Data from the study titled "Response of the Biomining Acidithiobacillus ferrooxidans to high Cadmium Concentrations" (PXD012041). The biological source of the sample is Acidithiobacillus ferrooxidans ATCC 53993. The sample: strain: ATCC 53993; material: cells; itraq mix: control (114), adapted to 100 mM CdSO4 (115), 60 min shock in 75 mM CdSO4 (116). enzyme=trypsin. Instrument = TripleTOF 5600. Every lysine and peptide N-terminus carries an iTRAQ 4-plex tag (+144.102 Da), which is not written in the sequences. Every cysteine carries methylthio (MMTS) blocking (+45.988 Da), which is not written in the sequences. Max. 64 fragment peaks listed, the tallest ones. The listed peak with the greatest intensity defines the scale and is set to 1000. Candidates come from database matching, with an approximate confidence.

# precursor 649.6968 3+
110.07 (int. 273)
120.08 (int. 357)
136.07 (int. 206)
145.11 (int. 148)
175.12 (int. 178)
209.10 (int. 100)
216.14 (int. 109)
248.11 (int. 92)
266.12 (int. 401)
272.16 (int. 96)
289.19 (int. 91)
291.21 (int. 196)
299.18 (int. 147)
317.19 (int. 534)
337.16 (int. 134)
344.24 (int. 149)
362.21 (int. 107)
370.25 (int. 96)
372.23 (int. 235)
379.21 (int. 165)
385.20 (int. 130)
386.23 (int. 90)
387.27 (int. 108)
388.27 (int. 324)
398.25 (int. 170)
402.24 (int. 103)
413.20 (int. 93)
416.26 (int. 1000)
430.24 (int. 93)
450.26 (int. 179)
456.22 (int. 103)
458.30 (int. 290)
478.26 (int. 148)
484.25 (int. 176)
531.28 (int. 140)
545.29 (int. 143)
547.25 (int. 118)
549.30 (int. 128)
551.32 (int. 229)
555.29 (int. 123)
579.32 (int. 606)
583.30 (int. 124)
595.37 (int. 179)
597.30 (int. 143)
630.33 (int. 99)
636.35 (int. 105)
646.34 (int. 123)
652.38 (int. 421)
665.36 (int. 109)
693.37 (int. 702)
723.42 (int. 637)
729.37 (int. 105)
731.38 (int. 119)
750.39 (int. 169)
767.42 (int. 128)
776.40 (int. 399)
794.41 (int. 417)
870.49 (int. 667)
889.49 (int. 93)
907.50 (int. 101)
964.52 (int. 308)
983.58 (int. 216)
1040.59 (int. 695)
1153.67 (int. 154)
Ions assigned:
* 110.07 = H immonium
* 120.08 = F immonium
* 136.07 = Y immonium
* 145.11 = cleaved tag
* 175.12 = y(1)
* 209.10 = int(HA)
* 216.14 = b(1)
* 266.12 = int(AGH)
* 272.16 = int(TLG)
* 289.19 = a(2)
* 299.18 = b(2)-18
* 317.19 = b(2)
* 337.16 = int(AGHA)
* 370.25 = y(3)-17
* 379.21 = int(GHAL)
* 387.27 = y(3)
* 388.27 = a(3)
* 398.25 = b(3)-18
* 416.26 = b(3)
* 458.30 = y(4)
* 551.32 = a(4)
* 579.32 = b(4)
* 595.37 = y(5)
* 652.38 = y(6)
* 693.37 = b(5)
* 723.42 = y(7)
* 776.40 = b(6)-18
* 794.41 = b(6)
* 870.49 = y(8)
* 889.49 = b(7)-18
* 907.50 = b(7)
* 964.52 = b(8)
* 983.58 = y(9)
* 1040.59 = y(10)
* 1153.67 = y(11)
Hits: {"ATVYNTLGLFAGHALVR": "high"}
Formula: C87[13C]3H143N24[15N]O23 | Intensity explained: 74% | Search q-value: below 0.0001 | Source protein: Ferric uptake regulation protein (fur, A0A2W1K097) | Residues: 59-75 | Species: Acidithiobacillus ferrooxidans